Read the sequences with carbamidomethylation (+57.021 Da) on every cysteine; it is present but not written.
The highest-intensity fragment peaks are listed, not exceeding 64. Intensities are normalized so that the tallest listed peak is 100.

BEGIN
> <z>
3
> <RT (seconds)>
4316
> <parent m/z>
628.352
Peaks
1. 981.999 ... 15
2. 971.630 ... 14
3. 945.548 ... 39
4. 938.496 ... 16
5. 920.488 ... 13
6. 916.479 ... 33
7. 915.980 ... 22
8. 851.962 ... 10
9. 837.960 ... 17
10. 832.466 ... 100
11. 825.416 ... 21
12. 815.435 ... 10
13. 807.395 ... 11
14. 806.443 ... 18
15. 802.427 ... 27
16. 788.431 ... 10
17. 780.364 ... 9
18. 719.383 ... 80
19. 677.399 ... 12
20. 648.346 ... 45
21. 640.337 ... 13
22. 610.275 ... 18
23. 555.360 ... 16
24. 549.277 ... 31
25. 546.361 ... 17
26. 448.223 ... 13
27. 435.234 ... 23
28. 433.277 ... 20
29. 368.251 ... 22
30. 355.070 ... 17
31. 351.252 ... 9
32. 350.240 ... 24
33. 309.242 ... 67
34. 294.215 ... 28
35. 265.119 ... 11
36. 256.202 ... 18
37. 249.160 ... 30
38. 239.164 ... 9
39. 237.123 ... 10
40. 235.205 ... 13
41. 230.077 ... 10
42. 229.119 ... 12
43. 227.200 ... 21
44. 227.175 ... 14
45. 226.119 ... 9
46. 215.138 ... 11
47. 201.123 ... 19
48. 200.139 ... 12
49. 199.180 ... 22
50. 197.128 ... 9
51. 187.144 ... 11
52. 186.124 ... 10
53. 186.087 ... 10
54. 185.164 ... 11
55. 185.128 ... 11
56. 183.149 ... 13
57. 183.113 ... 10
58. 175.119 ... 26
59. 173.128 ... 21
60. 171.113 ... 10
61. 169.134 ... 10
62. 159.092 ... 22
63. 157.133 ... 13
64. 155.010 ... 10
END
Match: IYTYVANILIAVNPYR
Match confidence: strong
Modified residues: none | Backbone bonds with an ion: 9 of 15 | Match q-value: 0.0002 | Protein: Myosin heavy chain 95F (jar, Q01989) | Residues: 86-101 | Observed mass: 1882.034 Da | Order taken from the database: I1-V5, A6-N7, P14-Y15
Fragment annotation: 175.119 [y1+], 435.234 [y3+], 549.277 [y4+], 648.346 [y5+], 719.383 [y6+], 832.466 [y7+], 945.548 [y8+], 640.337 [b5+], 825.416 [b7+], 938.496 [b8+], 815.435 [y7-NH3+], 807.395 [b7-H2O+], 920.488 [b8-H2O+], 249.160 [a2+]

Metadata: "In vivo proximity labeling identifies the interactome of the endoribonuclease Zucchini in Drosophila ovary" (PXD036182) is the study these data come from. Taxon: Drosophila melanogaster. Sample conditions: material: ovary; genotype: transgenic Zucchini-TurboID; treatment: bait: Zucchini-TurboID; extract: streptavidin-enriched biotinylated peptides. Proteolytic enzyme: trypsin. Mass spectrometer: Orbitrap Eclipse. Fragmentation method: HCD.